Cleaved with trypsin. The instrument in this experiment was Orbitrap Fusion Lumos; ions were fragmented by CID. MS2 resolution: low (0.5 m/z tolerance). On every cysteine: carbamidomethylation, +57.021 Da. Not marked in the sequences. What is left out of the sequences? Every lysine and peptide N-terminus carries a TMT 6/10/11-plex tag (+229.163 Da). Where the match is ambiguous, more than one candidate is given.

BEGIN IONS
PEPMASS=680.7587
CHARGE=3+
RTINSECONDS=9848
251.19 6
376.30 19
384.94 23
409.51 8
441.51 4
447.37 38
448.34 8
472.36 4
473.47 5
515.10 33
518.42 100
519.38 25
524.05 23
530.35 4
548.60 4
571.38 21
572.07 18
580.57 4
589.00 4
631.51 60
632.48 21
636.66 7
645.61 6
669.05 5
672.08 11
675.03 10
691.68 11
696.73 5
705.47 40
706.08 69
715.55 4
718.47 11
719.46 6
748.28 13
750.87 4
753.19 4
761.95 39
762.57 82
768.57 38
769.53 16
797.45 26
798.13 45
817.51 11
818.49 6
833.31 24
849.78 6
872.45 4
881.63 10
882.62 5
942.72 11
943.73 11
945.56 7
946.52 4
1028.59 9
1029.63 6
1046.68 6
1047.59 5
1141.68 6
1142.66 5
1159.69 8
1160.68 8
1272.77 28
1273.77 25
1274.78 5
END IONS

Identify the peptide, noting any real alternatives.
IEVFVQTLLHLAAK
Estimated confidence: very high
Could also be: none in contention

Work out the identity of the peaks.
[(376.30, "y1"), (384.94, "y5++"), (409.51, "b5++"), (447.37, "y2"), (448.34, "y2 isotope"), (472.36, "b2"), (515.10, "b7-H2O++"), (518.42, "y3"), (519.38, "y3 isotope"), (524.05, "b7++ or y12+++"), (548.60, "y8++"), (571.38, "b3"), (580.57, "b8++"), (631.51, "y4"), (632.48, "y4 isotope"), (675.03, "parent-H2O+++"), (705.47, "b10++"), (718.47, "b4"), (719.46, "b4 isotope"), (753.19, "b11-H2O++"), (761.95, "b11++"), (768.57, "y5"), (769.53, "y5 isotope"), (797.45, "b12++"), (817.51, "b5"), (818.49, "b5 isotope"), (833.31, "b13++"), (849.78, "y13++"), (881.63, "y6"), (882.62, "y6 isotope"), (945.56, "b6"), (946.52, "b6 isotope"), (1028.59, "b7-H2O"), (1046.68, "b7"), (1047.59, "b7 isotope"), (1141.68, "b8-H2O"), (1142.66, "b8-H2O isotope"), (1159.69, "b8"), (1272.77, "b9"), (1273.77, "b9 isotope")]

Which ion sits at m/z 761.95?
The peak at m/z 761.95 is assigned to b11++, which represents the first 11 residues (IEVFVQTLLHL), charge 2+.

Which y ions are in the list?
y1, y2, y3, y4, y5, y6, y8 and y13.